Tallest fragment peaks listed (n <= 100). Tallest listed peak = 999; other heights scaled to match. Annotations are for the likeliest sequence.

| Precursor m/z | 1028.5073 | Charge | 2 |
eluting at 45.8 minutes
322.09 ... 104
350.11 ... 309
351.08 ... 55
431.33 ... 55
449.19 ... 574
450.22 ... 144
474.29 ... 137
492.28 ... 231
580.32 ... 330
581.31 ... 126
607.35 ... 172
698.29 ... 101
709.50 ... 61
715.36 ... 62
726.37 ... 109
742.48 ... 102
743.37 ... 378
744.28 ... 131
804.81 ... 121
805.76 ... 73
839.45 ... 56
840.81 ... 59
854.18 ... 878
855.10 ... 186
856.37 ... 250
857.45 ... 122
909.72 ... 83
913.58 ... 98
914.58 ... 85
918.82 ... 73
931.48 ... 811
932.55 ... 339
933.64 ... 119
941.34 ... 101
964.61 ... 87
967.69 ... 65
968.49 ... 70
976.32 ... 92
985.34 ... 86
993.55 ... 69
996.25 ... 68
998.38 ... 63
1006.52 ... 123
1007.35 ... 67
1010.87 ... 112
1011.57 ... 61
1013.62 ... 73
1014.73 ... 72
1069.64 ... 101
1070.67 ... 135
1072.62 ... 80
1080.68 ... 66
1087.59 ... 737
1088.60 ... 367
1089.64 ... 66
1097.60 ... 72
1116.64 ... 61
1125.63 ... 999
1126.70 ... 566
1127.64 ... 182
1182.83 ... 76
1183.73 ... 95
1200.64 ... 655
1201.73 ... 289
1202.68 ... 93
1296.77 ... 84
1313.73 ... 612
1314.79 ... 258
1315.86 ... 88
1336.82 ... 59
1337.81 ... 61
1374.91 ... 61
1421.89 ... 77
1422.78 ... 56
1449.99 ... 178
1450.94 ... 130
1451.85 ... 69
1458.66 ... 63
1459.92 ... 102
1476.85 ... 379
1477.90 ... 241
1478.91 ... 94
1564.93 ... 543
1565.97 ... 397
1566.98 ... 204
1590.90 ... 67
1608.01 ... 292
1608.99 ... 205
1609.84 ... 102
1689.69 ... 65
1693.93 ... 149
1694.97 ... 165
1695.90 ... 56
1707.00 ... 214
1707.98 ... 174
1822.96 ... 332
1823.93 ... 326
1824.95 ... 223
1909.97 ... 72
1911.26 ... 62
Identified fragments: 492.28 -> y4, 607.35 -> y5, 931.48 -> y8, 1087.59 -> y9, 1200.64 -> y10, 1313.73 -> y11, 1476.85 -> y12, 1608.01 -> y13, 804.81 -> y13²⁺, 1707.00 -> y14, 854.18 -> y14²⁺, 350.11 -> b2, 449.19 -> b3, 580.32 -> b4, 743.37 -> b5, 856.37 -> b6, 1125.63 -> b8, 1336.82 -> b10, 1564.93 -> b12, 1693.93 -> b13, 1822.96 -> b14, 1909.97 -> b15, 474.29 -> y4-H2O, 1069.64 -> y9-H2O, 1183.73 -> y10-NH3, 1296.77 -> y11-NH3, 1590.90 -> y13-NH3, 909.72 -> y15-H2O²⁺, 431.33 -> b3-H2O, 726.37 -> b5-NH3, 839.45 -> b6-NH3, 322.09 -> a2, 715.36 -> a5, 1097.60 -> a8, 1421.89 -> a11, 351.08 -> b2+i, 450.22 -> b3+i, 581.31 -> b4+i, 744.28 -> b5+i, 857.45 -> b6+i, 932.55 -> y8+i, 1088.60 -> y9+i, 1126.70 -> b8+i, 1201.73 -> y10+i, 1314.79 -> y11+i, 1337.81 -> b10+i, 1477.90 -> y12+i, 1565.97 -> b12+i, 1608.99 -> y13+i, 1694.97 -> b13+i, 1707.98 -> y14+i, 1823.93 -> b14+i
Proposed peptides:
* (cam)-YEVMYIIRPNIDEESK	70%
* YE(cam)VMYIIRPNIDEESK	15%
* none of these	15%
From protein: Small ribosomal subunit protein bS6 (rpsF, P21468) | Residues: 4-19 | Protein's organism: Bacillus subtilis | Measured neutral mass: 2055.000 Da

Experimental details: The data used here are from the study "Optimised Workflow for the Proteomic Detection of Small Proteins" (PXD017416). organism=Bacillus subtilis subsp. subtilis str. 168. Sample conditions: strain: 168 trp+; material: cells (intracellular proteins); extract: Lys-C digest; method: LTQ Orbitrap Elite, CID. The fragmentation method was CID. The fragment scans are low resolution (about ±0.5 m/z).